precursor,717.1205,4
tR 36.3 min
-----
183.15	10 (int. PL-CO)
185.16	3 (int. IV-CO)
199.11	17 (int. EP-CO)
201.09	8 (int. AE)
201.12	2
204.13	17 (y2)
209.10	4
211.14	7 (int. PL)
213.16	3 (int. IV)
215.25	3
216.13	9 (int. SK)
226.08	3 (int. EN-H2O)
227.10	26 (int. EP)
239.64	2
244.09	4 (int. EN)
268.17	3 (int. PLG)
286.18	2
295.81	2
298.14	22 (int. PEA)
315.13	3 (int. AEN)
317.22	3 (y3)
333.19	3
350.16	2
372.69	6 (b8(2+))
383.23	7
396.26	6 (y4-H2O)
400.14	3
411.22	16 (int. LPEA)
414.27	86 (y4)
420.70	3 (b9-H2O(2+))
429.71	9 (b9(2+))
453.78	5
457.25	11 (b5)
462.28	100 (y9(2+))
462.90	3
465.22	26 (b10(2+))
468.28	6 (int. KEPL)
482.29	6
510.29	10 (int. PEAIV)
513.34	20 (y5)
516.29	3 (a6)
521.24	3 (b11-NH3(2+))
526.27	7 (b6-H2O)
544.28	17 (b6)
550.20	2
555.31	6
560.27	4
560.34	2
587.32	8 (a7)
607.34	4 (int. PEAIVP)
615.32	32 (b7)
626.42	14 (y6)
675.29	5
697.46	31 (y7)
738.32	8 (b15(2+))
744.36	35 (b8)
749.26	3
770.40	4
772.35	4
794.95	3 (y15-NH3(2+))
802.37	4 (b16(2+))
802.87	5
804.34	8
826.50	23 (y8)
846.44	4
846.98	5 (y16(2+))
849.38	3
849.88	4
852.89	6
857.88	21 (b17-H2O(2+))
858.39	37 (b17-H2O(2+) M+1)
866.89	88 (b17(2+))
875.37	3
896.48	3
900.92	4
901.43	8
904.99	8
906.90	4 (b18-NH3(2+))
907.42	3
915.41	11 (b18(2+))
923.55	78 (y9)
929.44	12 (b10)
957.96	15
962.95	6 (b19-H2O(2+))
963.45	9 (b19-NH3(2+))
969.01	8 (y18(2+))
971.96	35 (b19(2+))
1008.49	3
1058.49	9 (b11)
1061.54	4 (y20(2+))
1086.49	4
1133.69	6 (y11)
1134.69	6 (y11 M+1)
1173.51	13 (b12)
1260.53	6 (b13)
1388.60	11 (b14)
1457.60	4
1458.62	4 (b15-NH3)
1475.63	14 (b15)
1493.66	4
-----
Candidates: {"RGATASAENAEDSQSKEPLPEAIVPLGK": "99%"}
PTMs: none
Precursor error: +0.5 ppm
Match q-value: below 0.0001
From protein: Putative mitochondrial fusion protein (CTHT_0025000, G0S5P5)
Neutral mass: 2864.453 Da
Order not shown by the fragments: R1-A5, G27-K28

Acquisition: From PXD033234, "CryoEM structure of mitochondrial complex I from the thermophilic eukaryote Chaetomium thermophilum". Material from Thermochaetoides thermophila was analysed. Mitochondrial complex I was purified from the thermophilic fungus Chaetomium thermophilum for a cryo-EM structure study. A single proteomic run checks the protein composition of the purified complex. Sample details: material: purified mitochondrial complex I. Digest: trypsin. Acquired on Orbitrap Fusion Lumos with HCD.